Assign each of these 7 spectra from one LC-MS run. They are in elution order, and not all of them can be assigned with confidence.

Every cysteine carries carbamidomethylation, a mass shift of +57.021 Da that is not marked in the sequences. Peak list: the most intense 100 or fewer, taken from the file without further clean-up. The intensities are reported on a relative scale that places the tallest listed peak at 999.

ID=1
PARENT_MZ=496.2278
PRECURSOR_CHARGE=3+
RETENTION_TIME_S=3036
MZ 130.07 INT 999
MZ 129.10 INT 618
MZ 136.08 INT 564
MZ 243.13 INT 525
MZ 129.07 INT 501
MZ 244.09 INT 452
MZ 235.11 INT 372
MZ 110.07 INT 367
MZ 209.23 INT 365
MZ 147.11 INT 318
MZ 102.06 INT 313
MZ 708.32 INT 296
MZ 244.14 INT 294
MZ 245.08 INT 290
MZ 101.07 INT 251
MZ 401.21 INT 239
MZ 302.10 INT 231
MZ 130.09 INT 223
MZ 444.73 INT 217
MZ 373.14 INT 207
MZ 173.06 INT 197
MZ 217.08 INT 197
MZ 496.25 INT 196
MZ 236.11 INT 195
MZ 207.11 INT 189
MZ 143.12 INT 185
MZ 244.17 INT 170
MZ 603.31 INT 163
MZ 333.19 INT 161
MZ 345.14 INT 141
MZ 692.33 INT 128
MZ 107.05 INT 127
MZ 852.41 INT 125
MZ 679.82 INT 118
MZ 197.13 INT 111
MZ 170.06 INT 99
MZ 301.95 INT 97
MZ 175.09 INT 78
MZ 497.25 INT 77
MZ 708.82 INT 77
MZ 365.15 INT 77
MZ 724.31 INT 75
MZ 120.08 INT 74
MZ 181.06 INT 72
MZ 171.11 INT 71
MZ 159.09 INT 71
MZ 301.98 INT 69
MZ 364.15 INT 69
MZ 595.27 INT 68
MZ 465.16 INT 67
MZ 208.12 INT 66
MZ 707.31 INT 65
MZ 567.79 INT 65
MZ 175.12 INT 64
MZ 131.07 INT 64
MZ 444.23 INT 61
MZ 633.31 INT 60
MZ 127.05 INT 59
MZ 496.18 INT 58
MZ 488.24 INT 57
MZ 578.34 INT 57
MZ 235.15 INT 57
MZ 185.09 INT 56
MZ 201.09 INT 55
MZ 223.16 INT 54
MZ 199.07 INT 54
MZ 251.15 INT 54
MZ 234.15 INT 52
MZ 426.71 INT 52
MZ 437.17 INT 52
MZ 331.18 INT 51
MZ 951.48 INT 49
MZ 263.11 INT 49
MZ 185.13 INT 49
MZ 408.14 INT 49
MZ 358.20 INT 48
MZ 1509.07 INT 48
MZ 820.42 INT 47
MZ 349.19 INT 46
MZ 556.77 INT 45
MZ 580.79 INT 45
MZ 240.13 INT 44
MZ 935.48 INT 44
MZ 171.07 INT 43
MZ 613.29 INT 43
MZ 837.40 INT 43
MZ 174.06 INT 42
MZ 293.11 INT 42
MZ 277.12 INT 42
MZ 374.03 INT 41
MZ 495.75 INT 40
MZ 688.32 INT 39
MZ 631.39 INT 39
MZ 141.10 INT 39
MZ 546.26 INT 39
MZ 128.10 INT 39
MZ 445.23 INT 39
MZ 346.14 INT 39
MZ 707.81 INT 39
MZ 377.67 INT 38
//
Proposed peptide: not identified

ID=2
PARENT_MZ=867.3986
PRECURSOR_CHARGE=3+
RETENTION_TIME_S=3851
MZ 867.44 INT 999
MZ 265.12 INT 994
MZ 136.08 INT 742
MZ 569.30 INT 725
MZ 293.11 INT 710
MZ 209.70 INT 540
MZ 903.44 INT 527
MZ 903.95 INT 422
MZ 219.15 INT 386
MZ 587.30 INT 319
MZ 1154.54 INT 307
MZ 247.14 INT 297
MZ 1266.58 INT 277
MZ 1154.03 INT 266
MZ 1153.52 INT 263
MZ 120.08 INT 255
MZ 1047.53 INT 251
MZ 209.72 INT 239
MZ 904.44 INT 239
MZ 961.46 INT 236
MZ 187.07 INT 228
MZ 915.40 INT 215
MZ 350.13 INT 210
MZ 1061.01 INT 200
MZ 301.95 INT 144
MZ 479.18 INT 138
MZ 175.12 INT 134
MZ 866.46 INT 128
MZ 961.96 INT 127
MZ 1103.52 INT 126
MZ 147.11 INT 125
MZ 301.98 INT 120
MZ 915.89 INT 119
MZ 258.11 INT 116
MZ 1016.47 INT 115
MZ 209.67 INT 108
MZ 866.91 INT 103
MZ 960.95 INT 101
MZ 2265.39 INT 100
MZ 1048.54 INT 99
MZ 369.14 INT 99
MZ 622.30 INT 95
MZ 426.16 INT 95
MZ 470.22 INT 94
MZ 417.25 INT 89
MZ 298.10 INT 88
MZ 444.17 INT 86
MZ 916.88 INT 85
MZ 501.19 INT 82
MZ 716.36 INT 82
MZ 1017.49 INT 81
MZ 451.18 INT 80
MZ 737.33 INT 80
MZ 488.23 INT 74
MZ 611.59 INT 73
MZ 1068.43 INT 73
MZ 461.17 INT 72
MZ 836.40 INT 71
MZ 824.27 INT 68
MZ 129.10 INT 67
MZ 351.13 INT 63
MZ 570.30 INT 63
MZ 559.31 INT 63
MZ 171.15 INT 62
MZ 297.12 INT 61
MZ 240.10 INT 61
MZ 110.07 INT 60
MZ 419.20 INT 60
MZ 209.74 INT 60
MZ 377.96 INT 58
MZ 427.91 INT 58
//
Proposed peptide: YEGEAQDPESLIYSGQGGNADKNR at M+2
Chance of being right: 90%
Also possible: none
Assignments: 175.12 -> y1; 417.25 -> y3; 1016.47 -> y10; 1103.52 -> y11; 1266.58 -> y12; 903.44 -> y17^2; 960.95 -> y18^2; 1153.52 -> y22^2; 293.11 -> b2; 350.13 -> b3; 479.18 -> b4; 461.17 -> b4-18; 265.12 -> a2; 451.18 -> a4; 187.07 -> internal EG; 240.10 -> internal GEA-18; 258.11 -> internal GEA; 444.17 -> internal EAQD; 136.08 -> imm Y; 351.13 -> b3 M+1; 903.95 -> y17^2 M+1; 1154.03 -> y22^2 M+1; 1154.54 -> y22^2 M+2

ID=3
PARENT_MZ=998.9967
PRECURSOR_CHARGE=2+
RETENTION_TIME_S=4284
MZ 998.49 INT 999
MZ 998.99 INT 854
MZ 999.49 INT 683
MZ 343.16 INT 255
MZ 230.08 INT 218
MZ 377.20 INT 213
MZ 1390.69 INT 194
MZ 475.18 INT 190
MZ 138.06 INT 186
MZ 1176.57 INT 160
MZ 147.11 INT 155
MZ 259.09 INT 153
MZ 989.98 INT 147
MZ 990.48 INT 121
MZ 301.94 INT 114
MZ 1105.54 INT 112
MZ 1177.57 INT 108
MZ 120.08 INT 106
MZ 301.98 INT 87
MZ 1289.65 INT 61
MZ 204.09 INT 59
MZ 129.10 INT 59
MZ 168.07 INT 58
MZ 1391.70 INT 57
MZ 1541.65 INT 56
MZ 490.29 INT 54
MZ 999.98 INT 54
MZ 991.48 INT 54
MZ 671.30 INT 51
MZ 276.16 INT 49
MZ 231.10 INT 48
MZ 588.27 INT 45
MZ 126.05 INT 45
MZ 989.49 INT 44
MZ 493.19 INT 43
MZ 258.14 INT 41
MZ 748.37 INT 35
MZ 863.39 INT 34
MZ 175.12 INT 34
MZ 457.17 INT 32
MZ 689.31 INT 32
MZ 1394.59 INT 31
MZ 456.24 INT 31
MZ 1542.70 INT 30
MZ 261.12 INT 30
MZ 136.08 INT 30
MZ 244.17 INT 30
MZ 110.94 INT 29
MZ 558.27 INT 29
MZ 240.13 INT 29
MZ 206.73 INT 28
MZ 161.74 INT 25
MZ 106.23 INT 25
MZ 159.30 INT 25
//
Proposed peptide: EEFSITLANKDEEITEK at M+1
Chance of being right: 99%
Also possible: none
Assignments: 147.11 -> y1; 276.16 -> y2; 377.20 -> y3; 490.29 -> y4; 748.37 -> y6; 863.39 -> y7; 1105.54 -> y9; 1176.57 -> y10; 1289.65 -> y11; 1390.69 -> y12; 259.09 -> b2; 493.19 -> b4; 129.10 -> y1-18; 258.14 -> y2-18; 475.18 -> b4-18; 588.27 -> b5-18; 689.31 -> b6-18; 231.10 -> a2; 989.49 -> precursor-18^2; 989.98 -> precursor-17^2; 998.49 -> precursor^2; 120.08 -> imm F; 990.48 -> precursor-17^2 M+1; 998.99 -> precursor^2 M+1; 999.49 -> precursor^2 M+2

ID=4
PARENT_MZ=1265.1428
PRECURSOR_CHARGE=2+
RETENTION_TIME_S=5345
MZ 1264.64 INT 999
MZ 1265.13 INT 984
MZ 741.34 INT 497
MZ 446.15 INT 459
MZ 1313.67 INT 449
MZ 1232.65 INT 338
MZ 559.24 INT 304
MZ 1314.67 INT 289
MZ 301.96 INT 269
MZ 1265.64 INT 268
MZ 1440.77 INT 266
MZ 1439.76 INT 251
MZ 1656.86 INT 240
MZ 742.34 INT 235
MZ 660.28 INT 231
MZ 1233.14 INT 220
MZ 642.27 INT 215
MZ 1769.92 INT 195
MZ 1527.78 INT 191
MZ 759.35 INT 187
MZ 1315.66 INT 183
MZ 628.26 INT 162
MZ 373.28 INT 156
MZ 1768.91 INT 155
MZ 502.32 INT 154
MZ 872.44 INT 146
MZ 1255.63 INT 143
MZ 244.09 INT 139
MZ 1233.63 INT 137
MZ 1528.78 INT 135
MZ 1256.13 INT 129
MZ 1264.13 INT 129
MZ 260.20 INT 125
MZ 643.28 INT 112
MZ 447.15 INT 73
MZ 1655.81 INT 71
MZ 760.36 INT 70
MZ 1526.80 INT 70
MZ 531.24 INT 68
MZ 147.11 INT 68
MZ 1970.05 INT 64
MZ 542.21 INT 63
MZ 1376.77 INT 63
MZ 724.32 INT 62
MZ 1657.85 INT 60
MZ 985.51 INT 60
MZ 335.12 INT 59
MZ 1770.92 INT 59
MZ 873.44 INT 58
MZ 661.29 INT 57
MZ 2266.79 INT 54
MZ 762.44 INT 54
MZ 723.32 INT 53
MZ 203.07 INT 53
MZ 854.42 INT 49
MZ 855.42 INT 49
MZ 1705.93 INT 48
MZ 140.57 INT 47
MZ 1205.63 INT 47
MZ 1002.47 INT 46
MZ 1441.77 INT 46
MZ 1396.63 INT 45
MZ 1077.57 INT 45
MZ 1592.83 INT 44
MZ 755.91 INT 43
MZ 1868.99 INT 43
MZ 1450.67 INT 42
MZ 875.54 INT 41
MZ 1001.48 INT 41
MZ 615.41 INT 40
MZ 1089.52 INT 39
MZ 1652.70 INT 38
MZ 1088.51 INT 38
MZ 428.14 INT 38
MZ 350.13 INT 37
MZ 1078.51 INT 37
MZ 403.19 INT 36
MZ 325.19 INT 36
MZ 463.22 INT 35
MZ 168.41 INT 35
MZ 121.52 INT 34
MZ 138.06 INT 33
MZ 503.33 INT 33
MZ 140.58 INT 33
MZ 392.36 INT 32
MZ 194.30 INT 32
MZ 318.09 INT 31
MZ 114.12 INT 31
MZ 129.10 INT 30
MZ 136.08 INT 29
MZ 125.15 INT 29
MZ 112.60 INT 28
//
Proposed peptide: SDDQITVIESPHQSDLM(ox)IELIK at M+2
Chance of being right: 99%
Also possible: none
Assignments: 147.11 -> y1; 260.20 -> y2; 373.28 -> y3; 502.32 -> y4; 615.41 -> y5; 762.44 -> y6; 875.54 -> y7; 1077.57 -> y9; 1205.63 -> y10; 1439.76 -> y12; 1526.80 -> y13; 1655.81 -> y14; 1768.91 -> y15; 203.07 -> b2; 318.09 -> b3; 446.15 -> b4; 559.24 -> b5; 660.28 -> b6; 759.35 -> b7; 872.44 -> b8; 1001.48 -> b9; 1088.51 -> b10; 1450.67 -> b13; 129.10 -> y1-18; 428.14 -> b4-18; 542.21 -> b5-17; 642.27 -> b6-18; 741.34 -> b7-18; 854.42 -> b8-18; 531.24 -> a5; 1255.63 -> precursor-17^2; 1264.13 -> precursor^2; 244.09 -> internal DQ; 503.33 -> y4 M+1; 643.28 -> b6-18 M+1; 760.36 -> b7 M+1; 855.42 -> b8-18 M+1; 873.44 -> b8 M+1; 1089.52 -> b10 M+1; 1256.13 -> precursor-17^2 M+1; 1264.64 -> precursor^2 M+1; 1265.13 -> precursor^2 M+2; 1265.64 -> precursor^2 M+3; 1440.77 -> y12 M+1; 1441.77 -> y12 M+2; 1769.92 -> y15 M+1; 1770.92 -> y15 M+2

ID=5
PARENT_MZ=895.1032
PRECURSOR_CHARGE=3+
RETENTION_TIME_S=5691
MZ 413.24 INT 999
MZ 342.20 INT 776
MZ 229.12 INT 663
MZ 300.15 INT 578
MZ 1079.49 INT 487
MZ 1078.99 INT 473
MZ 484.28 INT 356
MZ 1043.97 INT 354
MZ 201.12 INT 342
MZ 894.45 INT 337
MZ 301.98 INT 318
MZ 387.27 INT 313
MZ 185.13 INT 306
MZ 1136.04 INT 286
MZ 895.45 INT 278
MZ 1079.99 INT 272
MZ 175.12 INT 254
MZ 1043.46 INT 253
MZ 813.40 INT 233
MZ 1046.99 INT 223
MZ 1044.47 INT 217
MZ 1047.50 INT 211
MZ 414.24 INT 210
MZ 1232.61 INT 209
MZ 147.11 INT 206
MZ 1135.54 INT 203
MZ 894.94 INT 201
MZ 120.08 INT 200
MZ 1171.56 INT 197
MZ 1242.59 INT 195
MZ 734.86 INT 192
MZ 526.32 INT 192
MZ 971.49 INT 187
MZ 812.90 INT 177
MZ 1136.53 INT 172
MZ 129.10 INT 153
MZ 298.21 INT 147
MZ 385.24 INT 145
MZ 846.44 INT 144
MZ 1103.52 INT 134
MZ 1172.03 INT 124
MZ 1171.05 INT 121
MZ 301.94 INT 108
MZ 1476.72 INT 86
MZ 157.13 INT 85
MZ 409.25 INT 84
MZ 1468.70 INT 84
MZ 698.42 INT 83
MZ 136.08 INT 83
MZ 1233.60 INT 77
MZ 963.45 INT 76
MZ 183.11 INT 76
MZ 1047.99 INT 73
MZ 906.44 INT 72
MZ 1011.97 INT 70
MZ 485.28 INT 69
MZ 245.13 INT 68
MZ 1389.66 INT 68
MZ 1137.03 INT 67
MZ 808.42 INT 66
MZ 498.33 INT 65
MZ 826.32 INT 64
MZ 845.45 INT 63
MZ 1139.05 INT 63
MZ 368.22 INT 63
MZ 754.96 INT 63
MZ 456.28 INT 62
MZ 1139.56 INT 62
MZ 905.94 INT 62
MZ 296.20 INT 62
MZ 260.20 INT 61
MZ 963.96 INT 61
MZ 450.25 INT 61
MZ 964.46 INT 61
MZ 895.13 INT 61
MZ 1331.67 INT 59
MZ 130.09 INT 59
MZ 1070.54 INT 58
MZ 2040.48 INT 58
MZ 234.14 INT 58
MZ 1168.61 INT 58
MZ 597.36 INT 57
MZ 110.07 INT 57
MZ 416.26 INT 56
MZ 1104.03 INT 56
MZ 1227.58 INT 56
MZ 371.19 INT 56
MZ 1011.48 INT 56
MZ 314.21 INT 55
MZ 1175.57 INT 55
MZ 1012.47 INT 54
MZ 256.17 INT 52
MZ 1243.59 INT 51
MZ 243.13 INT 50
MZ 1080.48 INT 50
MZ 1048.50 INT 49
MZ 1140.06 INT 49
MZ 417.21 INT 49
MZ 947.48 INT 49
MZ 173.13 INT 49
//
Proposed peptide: IDIALACDADGVHVGQSDM(ox)PVDLVR at M+1
Chance of being right: 99%
Also possible: none
Assignments: 175.12 -> y1; 387.27 -> y3; 698.42 -> y6; 845.45 -> y7; 1175.57 -> y10; 1232.61 -> y11; 1331.67 -> y12; 1468.70 -> y13; 734.86 -> y13^2; 812.90 -> y15^2; 905.94 -> y17^2; 963.45 -> y18^2; 1043.46 -> y19^2; 1078.99 -> y20^2; 1135.54 -> y21^2; 1171.05 -> y22^2; 1227.58 -> y23^2; 229.12 -> b2; 342.20 -> b3; 413.24 -> b4; 526.32 -> b5; 597.36 -> b6; 1011.48 -> y19-64^2; 1046.99 -> y20-64^2; 1139.05 -> y22-64^2; 201.12 -> a2; 314.21 -> a3; 385.24 -> a4; 498.33 -> a5; 157.13 -> internal IA-28; 185.13 -> internal IA; 256.17 -> internal ALA; 298.21 -> internal IAL; 300.15 -> internal DIA; 110.07 -> imm H; 414.24 -> b4 M+1; 813.40 -> y15^2 M+1; 906.44 -> y17^2 M+1; 963.96 -> y18^2 M+1; 964.46 -> y18^2 M+2; 1043.97 -> y19^2 M+1; 1044.47 -> y19^2 M+2; 1047.50 -> y20-64^2 M+1; 1047.99 -> y20-64^2 M+2; 1048.50 -> y20-64^2 M+3; 1079.49 -> y20^2 M+1; 1079.99 -> y20^2 M+2; 1136.04 -> y21^2 M+1; 1139.56 -> y22-64^2 M+1; 1140.06 -> y22-64^2 M+2; 1171.56 -> y22^2 M+1

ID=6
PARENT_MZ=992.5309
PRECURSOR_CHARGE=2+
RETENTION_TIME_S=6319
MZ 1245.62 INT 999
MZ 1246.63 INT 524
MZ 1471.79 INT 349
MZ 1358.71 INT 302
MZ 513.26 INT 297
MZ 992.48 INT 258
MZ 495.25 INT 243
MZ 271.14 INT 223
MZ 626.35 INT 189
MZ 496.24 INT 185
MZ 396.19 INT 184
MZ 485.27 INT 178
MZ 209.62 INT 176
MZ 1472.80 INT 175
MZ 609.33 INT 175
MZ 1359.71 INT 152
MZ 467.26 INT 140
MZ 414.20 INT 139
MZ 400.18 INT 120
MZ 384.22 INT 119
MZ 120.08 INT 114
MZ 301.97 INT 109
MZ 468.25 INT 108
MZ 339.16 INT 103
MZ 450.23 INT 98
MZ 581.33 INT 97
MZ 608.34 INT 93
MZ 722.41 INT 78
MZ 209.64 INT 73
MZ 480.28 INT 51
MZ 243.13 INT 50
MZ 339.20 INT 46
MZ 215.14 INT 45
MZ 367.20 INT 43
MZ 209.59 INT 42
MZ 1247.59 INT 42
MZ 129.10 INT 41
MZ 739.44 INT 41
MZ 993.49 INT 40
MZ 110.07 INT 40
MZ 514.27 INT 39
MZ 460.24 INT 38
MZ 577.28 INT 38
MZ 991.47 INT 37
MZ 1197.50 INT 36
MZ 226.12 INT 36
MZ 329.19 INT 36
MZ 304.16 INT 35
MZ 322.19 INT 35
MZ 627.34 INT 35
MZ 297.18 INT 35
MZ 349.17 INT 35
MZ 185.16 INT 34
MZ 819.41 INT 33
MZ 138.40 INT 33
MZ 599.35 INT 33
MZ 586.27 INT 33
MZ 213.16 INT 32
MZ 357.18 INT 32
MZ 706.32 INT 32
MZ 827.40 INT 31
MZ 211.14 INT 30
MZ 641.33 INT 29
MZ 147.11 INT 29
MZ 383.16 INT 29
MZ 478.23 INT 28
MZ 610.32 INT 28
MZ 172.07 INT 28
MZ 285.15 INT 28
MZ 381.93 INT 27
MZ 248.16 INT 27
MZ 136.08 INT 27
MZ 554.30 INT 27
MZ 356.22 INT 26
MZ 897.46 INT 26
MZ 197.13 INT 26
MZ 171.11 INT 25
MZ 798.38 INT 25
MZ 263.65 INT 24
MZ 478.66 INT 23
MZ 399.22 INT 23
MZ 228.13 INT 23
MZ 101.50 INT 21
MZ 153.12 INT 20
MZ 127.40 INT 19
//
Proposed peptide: ELNGVIIPTIDLEEVSDK
Chance of being right: 99%
Also possible: none
Assignments: 147.11 -> y1; 349.17 -> y3; 577.28 -> y5; 706.32 -> y6; 819.41 -> y7; 1245.62 -> y11; 1358.71 -> y12; 1471.79 -> y13; 243.13 -> b2; 357.18 -> b3; 414.20 -> b4; 513.26 -> b5; 626.35 -> b6; 739.44 -> b7; 129.10 -> y1-18; 339.16 -> b3-18; 396.19 -> b4-18; 495.25 -> b5-18; 496.24 -> b5-17; 608.34 -> b6-18; 609.33 -> b6-17; 722.41 -> b7-17; 215.14 -> a2; 485.27 -> a5; 172.07 -> internal NG; 185.16 -> internal VI-28; 211.14 -> internal IP; 213.16 -> internal VI; 228.13 -> internal LN; 271.14 -> internal NGV; 285.15 -> internal LNG; 384.22 -> internal LNGV; 514.27 -> b5 M+1; 1246.63 -> y11 M+1; 1359.71 -> y12 M+1; 1472.80 -> y13 M+1

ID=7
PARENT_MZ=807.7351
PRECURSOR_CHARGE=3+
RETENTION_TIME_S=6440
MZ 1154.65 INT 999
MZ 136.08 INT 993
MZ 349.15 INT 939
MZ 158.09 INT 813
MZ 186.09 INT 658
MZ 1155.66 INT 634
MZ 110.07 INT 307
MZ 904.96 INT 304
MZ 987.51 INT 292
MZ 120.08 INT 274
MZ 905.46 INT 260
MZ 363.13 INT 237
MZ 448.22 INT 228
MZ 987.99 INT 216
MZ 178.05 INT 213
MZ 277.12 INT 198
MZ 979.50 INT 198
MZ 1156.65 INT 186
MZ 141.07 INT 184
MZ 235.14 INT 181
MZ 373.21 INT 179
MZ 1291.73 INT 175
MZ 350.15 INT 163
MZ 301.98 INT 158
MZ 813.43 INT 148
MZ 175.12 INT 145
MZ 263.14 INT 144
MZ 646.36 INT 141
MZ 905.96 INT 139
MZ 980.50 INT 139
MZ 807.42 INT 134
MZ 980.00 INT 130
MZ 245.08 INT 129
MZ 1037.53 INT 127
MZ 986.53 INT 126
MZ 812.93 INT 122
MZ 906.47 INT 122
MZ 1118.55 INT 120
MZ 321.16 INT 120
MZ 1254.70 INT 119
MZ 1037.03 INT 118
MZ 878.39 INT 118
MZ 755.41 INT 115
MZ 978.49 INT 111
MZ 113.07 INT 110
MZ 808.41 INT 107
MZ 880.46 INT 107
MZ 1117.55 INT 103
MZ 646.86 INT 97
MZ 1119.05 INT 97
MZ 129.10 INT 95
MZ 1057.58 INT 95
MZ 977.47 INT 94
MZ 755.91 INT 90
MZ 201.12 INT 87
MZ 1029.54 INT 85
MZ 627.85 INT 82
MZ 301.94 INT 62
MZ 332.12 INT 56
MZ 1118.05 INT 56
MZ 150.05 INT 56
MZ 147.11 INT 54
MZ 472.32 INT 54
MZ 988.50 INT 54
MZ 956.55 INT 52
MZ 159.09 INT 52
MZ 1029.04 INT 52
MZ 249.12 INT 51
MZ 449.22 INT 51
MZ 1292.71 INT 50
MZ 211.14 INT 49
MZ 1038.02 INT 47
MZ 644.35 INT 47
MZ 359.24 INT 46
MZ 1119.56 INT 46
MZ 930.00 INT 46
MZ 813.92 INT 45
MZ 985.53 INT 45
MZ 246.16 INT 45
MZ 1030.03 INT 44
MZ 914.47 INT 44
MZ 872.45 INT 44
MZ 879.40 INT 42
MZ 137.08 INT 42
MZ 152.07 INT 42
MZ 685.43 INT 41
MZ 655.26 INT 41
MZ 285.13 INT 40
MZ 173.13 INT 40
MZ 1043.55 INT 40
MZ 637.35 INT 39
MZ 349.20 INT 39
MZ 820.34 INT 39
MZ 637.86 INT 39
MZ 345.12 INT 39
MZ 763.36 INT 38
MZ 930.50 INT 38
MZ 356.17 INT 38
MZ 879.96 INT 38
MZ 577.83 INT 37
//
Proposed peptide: NAYVFW(ox)DAFHPTEAANVIIAR
Chance of being right: 90%
Also possible: none
Assignments: 175.12 -> y1; 246.16 -> y2; 359.24 -> y3; 472.32 -> y4; 685.43 -> y6; 956.55 -> y9; 1154.65 -> y11; 577.83 -> y11^2; 646.36 -> y12^2; 755.41 -> y14^2; 812.93 -> y15^2; 987.51 -> y17^2; 1037.03 -> y18^2; 186.09 -> b2; 349.15 -> b3; 448.22 -> b4; 637.35 -> y12-18^2; 904.96 -> y16-18^2; 978.49 -> y17-18^2; 332.12 -> b3-17; 158.09 -> a2; 321.16 -> a3; 235.14 -> internal YV-28; 263.14 -> internal YV; 285.13 -> internal FH; 350.15 -> internal FW(ox); 356.17 -> internal AFH; 110.07 -> imm H; 120.08 -> imm F; 136.08 -> imm Y; 159.09 -> imm W; 137.08 -> imm Y M+1; 449.22 -> b4 M+1; 646.86 -> y12^2 M+1; 755.91 -> y14^2 M+1; 813.43 -> y15^2 M+1; 813.92 -> y15^2 M+2; 905.46 -> y16-18^2 M+1; 905.96 -> y16-18^2 M+2; 906.47 -> y16-18^2 M+3; 1037.53 -> y18^2 M+1; 1155.66 -> y11 M+1

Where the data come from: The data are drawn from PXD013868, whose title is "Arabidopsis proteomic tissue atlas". Derived from Arabidopsis thaliana. Conditions of this sample: strain: Columbia-0; genotype: wild type. The proteins had been digested by trypsin. Fragmentation was carried out by HCD, with Q Exactive HF as the instrument.